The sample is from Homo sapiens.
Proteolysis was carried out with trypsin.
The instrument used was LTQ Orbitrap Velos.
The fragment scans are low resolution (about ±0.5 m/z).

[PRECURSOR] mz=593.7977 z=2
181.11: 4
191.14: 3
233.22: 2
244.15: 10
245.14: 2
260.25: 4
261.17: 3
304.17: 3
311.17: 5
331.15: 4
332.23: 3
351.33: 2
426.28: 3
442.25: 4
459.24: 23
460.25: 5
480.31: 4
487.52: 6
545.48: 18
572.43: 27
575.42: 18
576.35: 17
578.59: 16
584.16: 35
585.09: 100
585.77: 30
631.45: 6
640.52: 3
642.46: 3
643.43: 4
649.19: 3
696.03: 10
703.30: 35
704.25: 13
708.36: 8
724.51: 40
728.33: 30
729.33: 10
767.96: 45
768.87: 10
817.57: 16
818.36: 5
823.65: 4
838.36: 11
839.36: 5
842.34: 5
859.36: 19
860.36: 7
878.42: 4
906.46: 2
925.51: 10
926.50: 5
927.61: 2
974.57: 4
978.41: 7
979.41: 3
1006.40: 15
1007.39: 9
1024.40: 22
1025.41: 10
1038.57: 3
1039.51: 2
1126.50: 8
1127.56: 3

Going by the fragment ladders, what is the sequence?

The precursor is at m/z 593.7977, its charge is 2+, and its neutral mass is 1185.581 Da.

The y ladder begins at 19.018 (water plus a proton) and is read from the C-terminus:
y ion 181.11: +162.09 = a gap (residues unknown)
y ion 459.24: +278.13 = possibly D + Y, or F + M, or M + M(+15.99) (order not shown)
y ion 838.36: +379.12 = a gap (residues unknown)
y ion 1024.40: +186.04 = W
From the final y ion to the whole peptide (MH+): 162.19 = a gap (residues unknown)

The b-ion series, read from the N-terminus, with a start of 1.007 (one proton):
b ion 728.33: +727.32 = a gap (residues unknown)
b ion 859.36: +131.03 = M
b ion 1006.40: +147.04 = F
Difference between MH+ less water and the last b ion: 162.18 = a gap (residues unknown)

Together the steps give (162.19 Da)W(379.12 Da)MF(162.09 Da), with each open stretch written as its mass.

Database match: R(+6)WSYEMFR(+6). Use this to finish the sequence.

162.19 Da is R(+6), whose residues add up to 162.121.
379.12 Da is SYE, whose residues add up to 379.138.
162.09 Da is R(+6), whose residues add up to 162.121.
Total: 1185.579 Da calculated, 1185.581 Da from the precursor.

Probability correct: 0.99
Fragment assignments: 181.11: y1; 311.17: y2-NH3; 331.15: b2-H2O; 442.25: y3-NH3; 459.24: y3; 460.25: y3 iso1; 585.09: prec-H2O^2; 585.77: prec-NH3^2; 728.33: b5; 729.33: b5 iso1; 838.36: y6; 839.36: y6 iso1; 842.34: b6-NH3; 859.36: b6; 860.36: b6 iso1; 978.41: a7; 1006.40: b7; 1024.40: y7; 1025.41: y7 iso1